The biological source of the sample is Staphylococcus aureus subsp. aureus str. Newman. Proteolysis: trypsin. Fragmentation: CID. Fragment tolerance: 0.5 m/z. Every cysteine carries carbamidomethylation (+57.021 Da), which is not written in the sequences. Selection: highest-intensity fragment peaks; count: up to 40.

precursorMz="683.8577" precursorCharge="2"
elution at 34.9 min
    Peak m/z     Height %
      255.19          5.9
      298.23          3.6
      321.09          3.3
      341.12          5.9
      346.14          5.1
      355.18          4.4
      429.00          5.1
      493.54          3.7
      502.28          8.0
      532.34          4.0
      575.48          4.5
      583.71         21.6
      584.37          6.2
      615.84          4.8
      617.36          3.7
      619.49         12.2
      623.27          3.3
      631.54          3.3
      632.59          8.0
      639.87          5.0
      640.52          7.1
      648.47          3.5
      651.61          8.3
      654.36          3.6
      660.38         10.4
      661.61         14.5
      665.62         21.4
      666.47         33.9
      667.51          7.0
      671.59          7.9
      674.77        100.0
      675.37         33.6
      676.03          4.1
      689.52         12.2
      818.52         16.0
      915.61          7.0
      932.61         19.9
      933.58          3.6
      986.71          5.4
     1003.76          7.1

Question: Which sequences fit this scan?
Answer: EAYANEGPTLK(+8)R(+10) (very strong, 99%)

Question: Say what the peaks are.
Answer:
b(3)-H2O	346.14
y(9)²⁺	502.28
b(5)-NH3	532.34
y(11)²⁺	619.49
y(5)	632.59
b(6)-H2O	660.38
y(6)-H2O	671.59
parent-H2O²⁺	674.77
y(6)	689.52
y(7)	818.52
y(8)-NH3	915.61
y(8)	932.61
y(9)	1003.76

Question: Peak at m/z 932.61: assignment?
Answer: m/z 932.61, ion y(8), the last 8 residues (NEGPTLKR), charge 1+.

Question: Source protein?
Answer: Large ribosomal subunit protein uL22 (rplV, A6QJ87), residues 73 to 84.

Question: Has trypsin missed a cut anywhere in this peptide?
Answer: No site was missed.